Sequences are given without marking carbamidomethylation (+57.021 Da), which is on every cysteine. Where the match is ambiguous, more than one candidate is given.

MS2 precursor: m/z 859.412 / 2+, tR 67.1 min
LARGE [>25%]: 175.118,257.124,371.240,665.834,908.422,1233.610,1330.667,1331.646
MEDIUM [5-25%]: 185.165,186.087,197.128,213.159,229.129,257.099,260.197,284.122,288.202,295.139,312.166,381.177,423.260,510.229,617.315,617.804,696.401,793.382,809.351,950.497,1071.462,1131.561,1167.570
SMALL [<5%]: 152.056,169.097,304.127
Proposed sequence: AGQMPPADEQGNVYLK
Probability correct: 90%
Molecular formula: C74H116N20O25S | Theoretical neutral mass: 1716.8141 Da | Share of listed intensity explained: 56% | Bonds covered: 6 of 15 | Protein's organism: Ruegeria pomeroyi | Measured neutral mass: 1716.809 Da
Annotation: internal-PA = 169.097, internal-GQ = 186.087, a3 = 229.129, b3 = 257.124, y2 = 260.197, internal-PAD = 284.122, internal-PPAD = 381.177, y3 = 423.260, y11++ = 617.315, y12++ = 665.834, y8 = 950.497, y11 = 1233.610, y12 = 1330.667

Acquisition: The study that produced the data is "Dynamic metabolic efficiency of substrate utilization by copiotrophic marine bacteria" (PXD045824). Species listed for the study: Alteromonas macleodii and Ruegeria pomeroyi DSS-3. The sample: strain: DSS-3; material: cells; medium: acetate. Protease for the digest: trypsin. The peptides were measured on Orbitrap Fusion.